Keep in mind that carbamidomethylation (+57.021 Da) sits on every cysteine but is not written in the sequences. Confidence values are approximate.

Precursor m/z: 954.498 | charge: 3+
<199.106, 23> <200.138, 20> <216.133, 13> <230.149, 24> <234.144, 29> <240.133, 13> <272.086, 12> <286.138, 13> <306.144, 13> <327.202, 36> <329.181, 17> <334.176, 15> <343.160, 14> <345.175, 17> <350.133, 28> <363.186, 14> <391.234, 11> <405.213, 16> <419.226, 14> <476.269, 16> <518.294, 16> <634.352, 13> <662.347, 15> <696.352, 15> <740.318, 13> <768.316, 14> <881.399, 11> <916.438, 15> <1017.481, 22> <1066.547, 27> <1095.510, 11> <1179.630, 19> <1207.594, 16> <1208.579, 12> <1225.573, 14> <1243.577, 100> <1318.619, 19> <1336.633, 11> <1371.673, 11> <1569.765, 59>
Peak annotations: y2 +SK 234.144; y3 +E 363.186; y4 +I 476.269; y6 +GY 696.352; y8 +GY 916.438; y9 +T 1017.481; y11 +PE 1243.577; y12 +K 1371.673; y14 +PT 1569.765; b2 +AK 200.138; b3 +E 329.181; b6 +GYI 662.347; b10 1066.547; b11 +I 1179.630; y2-H2O 216.133; y3-H2O 345.175; y11-H2O 1225.573; a6 634.352; PT internal 199.106; TK internal 230.149; TFG internal 306.144; PTK internal 327.202; GYI internal 334.176; EGY internal 350.133; VTFG internal 405.213; TFGI internal 419.226
Proposed sequence: AKEGYIVTFGIIPTKPETGYGYIESK
Probability: 99%
PTMs: none | Share of listed intensity explained: 76% | Organism: Flavobacterium johnsoniae | Order not fixed by the main ion series: A1-K2, G4-I6, V7-G10, P13-T14, P16-E17, G19-Y20, G21-Y22, S25-K26

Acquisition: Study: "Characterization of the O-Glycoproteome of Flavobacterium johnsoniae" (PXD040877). Organism(s): Flavobacterium johnsoniae UW101. The sample: strain: UW101; material: soluble fraction; extract: SDS-PAGE gel bands, trypsin digest. Proteolysis: trypsin. Data acquired on Orbitrap Fusion Lumos.